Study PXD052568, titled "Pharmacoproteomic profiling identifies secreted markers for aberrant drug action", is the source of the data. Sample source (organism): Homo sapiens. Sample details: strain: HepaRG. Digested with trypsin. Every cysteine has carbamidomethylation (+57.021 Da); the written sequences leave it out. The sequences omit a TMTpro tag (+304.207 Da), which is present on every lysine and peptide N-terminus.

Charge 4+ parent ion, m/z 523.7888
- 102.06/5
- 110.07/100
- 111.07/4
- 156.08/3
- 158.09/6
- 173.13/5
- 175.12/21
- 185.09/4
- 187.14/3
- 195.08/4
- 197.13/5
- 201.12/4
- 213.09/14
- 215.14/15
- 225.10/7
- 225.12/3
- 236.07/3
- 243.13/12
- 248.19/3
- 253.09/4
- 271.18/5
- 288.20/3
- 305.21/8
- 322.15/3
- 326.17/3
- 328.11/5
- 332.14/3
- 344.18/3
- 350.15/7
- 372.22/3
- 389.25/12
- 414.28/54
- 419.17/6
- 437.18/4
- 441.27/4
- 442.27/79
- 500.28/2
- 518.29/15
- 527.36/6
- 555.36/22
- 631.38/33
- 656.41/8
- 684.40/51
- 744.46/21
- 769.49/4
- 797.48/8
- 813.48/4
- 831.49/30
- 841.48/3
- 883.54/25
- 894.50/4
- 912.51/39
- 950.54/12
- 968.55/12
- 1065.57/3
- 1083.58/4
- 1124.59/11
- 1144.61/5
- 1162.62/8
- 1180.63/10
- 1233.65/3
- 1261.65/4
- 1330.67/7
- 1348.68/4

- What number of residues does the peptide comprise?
  Residues: 15.

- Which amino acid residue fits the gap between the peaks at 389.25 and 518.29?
  Gap of 129.04 observed, consistent with residue mass 129.04 for glutamate (E).

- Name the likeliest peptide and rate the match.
  HLEIN[Deamidated]PDHSIIETLR, probability 0.99

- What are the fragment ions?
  {"102.06": "Imm-E", "110.07": "Imm-H", "111.07": "Imm-H isotope", "158.09": "y1-NH3+", "173.13": "internal SI-CO", "175.12": "y1+", "185.09": "internal N[Deamidated]P-CO", "187.14": "internal TL-CO", "197.13": "internal TL-H2O", "201.12": "internal SI", "213.09": "internal N[Deamidated]P", "215.14": "internal TL", "225.10": "internal HS", "225.12": "internal LE-H2O", "243.13": "internal LE", "253.09": "internal DH", "271.18": "y2-NH3+", "288.20": "y2+", "305.21": "intact tag", "326.17": "internal IN[Deamidated]P", "328.11": "internal N[Deamidated]PD", "344.18": "internal IET", "350.15": "internal PDH", "372.22": "y3-NH3+", "389.25": "y3+", "414.28": "a1+", "437.18": "internal PDHS", "442.27": "b1+", "500.28": "y4-H2O+", "518.29": "y4+", "527.36": "a2+", "555.36": "b2+", "631.38": "y5+", "656.41": "a3+", "684.40": "b3+", "744.46": "y6+", "769.49": "a4+", "797.48": "b4+", "813.48": "y7-H2O+", "831.49": "y7+", "894.50": "b5-H2O+", "912.51": "b5+", "950.54": "y8-H2O+", "968.55": "y8+", "1065.57": "y9-H2O+", "1083.58": "y9+", "1124.59": "b7+", "1162.62": "y10-H2O+", "1180.63": "y10+", "1233.65": "a8+", "1261.65": "b8+", "1330.67": "b9-H2O+", "1348.68": "b9+"}